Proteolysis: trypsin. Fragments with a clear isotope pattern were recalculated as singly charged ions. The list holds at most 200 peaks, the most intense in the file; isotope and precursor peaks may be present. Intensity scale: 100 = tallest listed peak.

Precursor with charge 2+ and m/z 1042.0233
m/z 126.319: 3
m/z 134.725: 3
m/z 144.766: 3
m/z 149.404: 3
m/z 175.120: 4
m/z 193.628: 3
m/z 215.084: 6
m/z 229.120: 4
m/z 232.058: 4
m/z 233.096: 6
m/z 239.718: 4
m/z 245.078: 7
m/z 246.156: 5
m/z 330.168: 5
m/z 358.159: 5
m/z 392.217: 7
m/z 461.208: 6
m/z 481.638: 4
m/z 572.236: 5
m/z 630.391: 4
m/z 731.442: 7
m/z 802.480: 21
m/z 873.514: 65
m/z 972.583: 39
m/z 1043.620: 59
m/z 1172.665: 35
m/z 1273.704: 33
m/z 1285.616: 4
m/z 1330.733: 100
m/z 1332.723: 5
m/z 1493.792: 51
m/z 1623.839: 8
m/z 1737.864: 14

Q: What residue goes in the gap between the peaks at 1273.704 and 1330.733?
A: Delta = 57.029; match: glycine (G) (residue mass 57.021).

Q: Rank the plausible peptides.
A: {"MTIDEYGTEAVAATSAILAR": "almost certain"}

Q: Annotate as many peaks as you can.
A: y1+ +R 175.120 | y2+ +A 246.156 | y6+ 630.391 | y7+ +T 731.442 | y8+ +A 802.480 | y9+ +A 873.514 | y10+ +V 972.583 | y12+ +EA 1172.665 | y13+ +T 1273.704 | y14+ +G 1330.733 | y15+ +Y 1493.792 | y17+ +DE 1737.864 | b2+ +MT 233.096 | b4+ +ID 461.208 | b2-H2O+ 215.084 | b5-H2O+ 572.236 | internal-ID 229.120 | internal-DE 245.078 | internal-TID 330.168 | internal-IDE 358.159

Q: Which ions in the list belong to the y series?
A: y1, y2, y6, y7, y8, y9, y10, y12, y13, y14, y15 and y17.

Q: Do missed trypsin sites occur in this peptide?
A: None.